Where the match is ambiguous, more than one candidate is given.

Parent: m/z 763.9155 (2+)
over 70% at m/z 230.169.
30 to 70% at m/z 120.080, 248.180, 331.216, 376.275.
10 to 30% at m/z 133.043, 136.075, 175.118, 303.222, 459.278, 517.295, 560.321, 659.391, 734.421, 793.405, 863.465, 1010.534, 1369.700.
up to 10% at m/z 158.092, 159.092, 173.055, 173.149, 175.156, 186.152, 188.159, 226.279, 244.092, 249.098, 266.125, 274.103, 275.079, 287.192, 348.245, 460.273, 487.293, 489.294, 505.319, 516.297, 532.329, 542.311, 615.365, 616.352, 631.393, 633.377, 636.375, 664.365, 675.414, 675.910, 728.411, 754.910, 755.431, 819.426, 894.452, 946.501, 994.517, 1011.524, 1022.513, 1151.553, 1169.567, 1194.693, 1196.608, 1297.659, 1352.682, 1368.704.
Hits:
#1 (tmt)-TWFETQEK(tmt), probability 0.99
Chemical formula: C65[13C]8H109N13[15N]2O20
Precursor mass error: -1.2 ppm
Share of listed intensity explained: 53%
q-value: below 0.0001
From protein: Nesprin-1 (SYNE1, Q8NF91)
Organism: Homo sapiens
Order not fixed by the main ion series: none
Interpreted peaks: {"120.08": "Imm-F", "159.09": "Imm-W", "230.17": "tag ion", "303.22": "a1+", "331.22": "b1+", "376.28": "y1+", "505.32": "y2+", "517.30": "b2+", "615.37": "y3-H2O+", "616.35": "y3-NH3+", "633.38": "y3+", "636.38": "a3+", "664.37": "b3+", "734.42": "y4+", "754.91": "p-H2O++", "793.41": "b4+", "863.47": "y5+", "894.45": "b5+", "994.52": "a6+", "1010.53": "y6+", "1022.51": "b6+", "1151.55": "b7+", "1196.61": "y7+"}

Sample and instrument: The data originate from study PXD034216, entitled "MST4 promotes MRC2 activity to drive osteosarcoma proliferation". This sample is of Homo sapiens origin. The sample: strain: SaOS-2; material: osteosarcoma cells; tmt mix: MST4 overexpression and empty vector control, three replicates each. Proteins were proteolysed with trypsin. Spectra were acquired by HCD fragmentation; the instrument was Orbitrap Fusion.